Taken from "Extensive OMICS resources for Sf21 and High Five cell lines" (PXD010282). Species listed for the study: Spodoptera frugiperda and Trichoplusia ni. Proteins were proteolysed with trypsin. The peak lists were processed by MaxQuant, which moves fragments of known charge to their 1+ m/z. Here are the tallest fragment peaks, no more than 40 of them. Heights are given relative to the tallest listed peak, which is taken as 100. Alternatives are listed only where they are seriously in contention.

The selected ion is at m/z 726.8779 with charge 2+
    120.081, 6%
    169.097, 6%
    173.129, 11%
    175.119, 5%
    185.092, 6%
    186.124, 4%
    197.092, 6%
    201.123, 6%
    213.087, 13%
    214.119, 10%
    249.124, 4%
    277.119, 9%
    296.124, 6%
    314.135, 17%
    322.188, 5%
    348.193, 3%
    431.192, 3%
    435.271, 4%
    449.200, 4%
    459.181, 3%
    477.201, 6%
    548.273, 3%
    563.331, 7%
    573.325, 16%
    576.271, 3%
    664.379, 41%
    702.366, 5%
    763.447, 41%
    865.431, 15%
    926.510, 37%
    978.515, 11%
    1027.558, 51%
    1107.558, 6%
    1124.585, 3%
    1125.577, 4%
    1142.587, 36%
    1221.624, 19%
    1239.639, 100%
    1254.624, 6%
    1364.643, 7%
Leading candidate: VNPDTYVTQIFR, very high, 99%
Formula: C66H101N17O20; Calculated monoisotopic mass: 1451.7409 Da; Precursor error: +0.3 ppm; Bonds covered: 10 of 11; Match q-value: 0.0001
Fragment matches: y1 +R = 175.119, y2 +F = 322.188, y3 +I = 435.271, y4 +Q = 563.331, y5 +T = 664.379, y6 +V = 763.447, y7 +Y = 926.510, y8 +T = 1027.558, y9 +D = 1142.587, y10 +P = 1239.639, b2 +VN = 214.119, y9-H2O = 1124.585, y10-H2O = 1221.624, b2-NH3 = 197.092, a2 = 186.124, int VT-CO = 173.129, int PD-CO = 185.092, int VT = 201.123, int PD = 213.087, int PDT-H2O = 296.124, int PDT = 314.135, int PDTY = 477.201, int PDTYV = 576.271, imm F = 120.081